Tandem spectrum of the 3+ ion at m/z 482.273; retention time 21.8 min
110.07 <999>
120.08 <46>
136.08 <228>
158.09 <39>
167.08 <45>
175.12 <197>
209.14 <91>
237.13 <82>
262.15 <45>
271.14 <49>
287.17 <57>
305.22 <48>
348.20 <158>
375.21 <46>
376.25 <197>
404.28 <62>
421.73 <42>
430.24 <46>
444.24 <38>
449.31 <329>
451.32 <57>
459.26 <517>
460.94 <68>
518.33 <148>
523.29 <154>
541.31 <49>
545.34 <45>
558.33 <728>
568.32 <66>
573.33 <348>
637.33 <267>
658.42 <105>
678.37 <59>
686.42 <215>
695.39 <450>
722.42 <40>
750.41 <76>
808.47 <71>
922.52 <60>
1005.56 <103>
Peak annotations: y_1 +R (175.12), y_4 +GNL (459.26), y_5 +V (558.33), y_6 +H (695.39), y_6^2+ (348.20), y_7 +L (808.47), y_8 +N (922.52), b_1 +(tmtpro)-A (376.25), b_2 +M(ox) (523.29), b_3 +N (637.33), b_4 +L (750.41), b_5^2+ +H (444.24), y_1-17 (158.09), y_5-17 (541.31), y_6-17 (678.37), y_9-64 (1005.56), b_3-64 (573.33), b_4-64 (686.42), a_4 (722.42), prec-64^3+ (460.94), internal-HV-28 (209.14), internal-HV (237.13), internal-VGN (271.14), Imm-H (110.07), whole tag (305.22)
Shortlist:
1) (tmtpro)-AM(ox)NLHVGNLR (prob. 0.99)
Modifications: a TMTpro tag on the N-terminus and oxidation on M2 | Monoisotopic mass: 1443.7941 Da | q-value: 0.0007 | Protein match: Tyrosine-protein phosphatase non-receptor type 23 (PTPN23, Q9H3S7) | Precursor neutral mass: 1443.797 Da

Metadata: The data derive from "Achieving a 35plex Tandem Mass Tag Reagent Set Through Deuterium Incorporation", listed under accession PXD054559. The sample material stems from Homo sapiens. The sample: material: cells. The sample was digested using trypsin. The fragmentation method was HCD.